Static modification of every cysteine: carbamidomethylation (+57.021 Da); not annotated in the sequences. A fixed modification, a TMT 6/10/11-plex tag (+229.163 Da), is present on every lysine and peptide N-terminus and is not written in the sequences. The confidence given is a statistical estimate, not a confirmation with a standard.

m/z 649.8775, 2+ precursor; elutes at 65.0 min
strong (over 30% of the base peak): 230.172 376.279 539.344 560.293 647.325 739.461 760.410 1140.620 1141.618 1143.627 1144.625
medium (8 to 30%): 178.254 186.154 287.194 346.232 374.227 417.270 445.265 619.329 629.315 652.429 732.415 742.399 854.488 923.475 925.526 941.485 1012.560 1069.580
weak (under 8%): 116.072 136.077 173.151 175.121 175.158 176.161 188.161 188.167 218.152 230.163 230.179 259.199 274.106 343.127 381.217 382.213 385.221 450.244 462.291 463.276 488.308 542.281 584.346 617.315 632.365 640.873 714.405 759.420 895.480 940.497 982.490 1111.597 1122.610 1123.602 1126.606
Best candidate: GSADSIYK [99%]
Calculated monoisotopic mass: 1297.7284 Da | Matched intensity: 63% | From protein: Spermatogenesis-associated protein 20-like TRX domain-containing protein (Dhaf_3335, B8G2K3) | Protein positions: 161-168 | Taxon: Desulfitobacterium hafniense | Observed mass: 1297.740 Da | Stretches of unproven order: none
Ions assigned: 136.077: immonium Y | 230.172: whole tag | 259.199: a1+ | 274.106: internal SAD | 287.194: b1+ | 346.232: a2+ | 374.227: b2+ | 376.279: y1+ | 417.270: a3+ | 445.265: b3+ | 539.344: y2+ | 542.281: b4-H2O+ | 560.293: b4+ | 619.329: a5+ | 629.315: b5-H2O+ | 640.873: parent-H2O++ | 647.325: b5+ | 652.429: y3+ | 732.415: a6+ | 739.461: y4+ | 742.399: b6-H2O+ | 760.410: b6+ | 854.488: y5+ | 895.480: a7+ | 923.475: b7+ | 925.526: y6+ | 1012.560: y7+

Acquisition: This sample is of Desulfitobacterium hafniense DCB-2 origin. Sample details: strain: DCB-2; material: cells; extract: OFF-Gel peptide fraction; fraction: 06. The sample was digested using trypsin. Recorded with HCD fragmentation (instrument: Orbitrap Fusion Lumos).